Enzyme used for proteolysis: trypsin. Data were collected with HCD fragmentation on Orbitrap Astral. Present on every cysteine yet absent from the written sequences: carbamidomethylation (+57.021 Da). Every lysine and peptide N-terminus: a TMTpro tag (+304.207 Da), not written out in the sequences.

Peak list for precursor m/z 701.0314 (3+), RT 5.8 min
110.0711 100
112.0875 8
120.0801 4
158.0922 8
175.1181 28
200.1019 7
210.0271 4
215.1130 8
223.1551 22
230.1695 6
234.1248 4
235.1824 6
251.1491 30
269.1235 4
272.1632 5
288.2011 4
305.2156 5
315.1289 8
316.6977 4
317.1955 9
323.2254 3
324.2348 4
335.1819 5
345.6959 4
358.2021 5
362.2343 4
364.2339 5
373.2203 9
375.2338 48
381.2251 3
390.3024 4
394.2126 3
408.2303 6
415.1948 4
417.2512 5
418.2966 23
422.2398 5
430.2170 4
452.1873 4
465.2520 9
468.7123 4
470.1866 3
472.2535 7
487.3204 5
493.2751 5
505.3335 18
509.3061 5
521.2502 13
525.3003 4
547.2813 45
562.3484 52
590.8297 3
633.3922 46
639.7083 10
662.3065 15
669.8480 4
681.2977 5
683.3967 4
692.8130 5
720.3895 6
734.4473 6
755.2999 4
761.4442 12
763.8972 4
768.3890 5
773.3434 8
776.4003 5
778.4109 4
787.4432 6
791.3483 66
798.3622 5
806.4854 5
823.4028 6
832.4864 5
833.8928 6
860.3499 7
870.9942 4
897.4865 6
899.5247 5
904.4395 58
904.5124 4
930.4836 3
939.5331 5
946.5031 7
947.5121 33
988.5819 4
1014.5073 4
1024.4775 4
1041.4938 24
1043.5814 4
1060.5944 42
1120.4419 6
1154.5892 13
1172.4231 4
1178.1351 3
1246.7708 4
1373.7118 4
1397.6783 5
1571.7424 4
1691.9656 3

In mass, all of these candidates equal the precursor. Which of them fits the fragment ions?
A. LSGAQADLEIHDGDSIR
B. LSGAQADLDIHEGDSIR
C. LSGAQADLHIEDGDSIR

Answer: C, LSGAQADLHIEDGDSIR.

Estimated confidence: secure
Fragment annotation:
110.0711 → immonium H
791.3483 → y7
904.4395 → y8
562.3484 → b3
375.2338 → y3
633.3922 → b4
547.2813 → y5
1060.5944 → b8
947.5121 → b7
251.1491 → int. LH
175.1181 → y1
1041.4938 → y9
418.2966 → b1
223.1551 → int. LH-CO
505.3335 → b2
662.3065 → y6
1154.5892 → y10
521.2502 → y9++
761.4442 → b5
112.0875 → immonium R-NH3
158.0922 → y1-NH3
315.1289 → int. QAD
773.3434 → y7-H2O
472.2535 → y4-H2O
200.1019 → int. AQ
720.3895 → b11++
833.8928 → y16-NH3++
832.4864 → b6
305.2156 → intact tag
487.3204 → b2-H2O
358.2021 → y3-NH3
493.2751 → int. LHIE
364.2339 → int. LHI
288.2011 → y2
390.3024 → a1
1043.5814 → b8-NH3
1024.4775 → y9-NH3
930.4836 → b7-NH3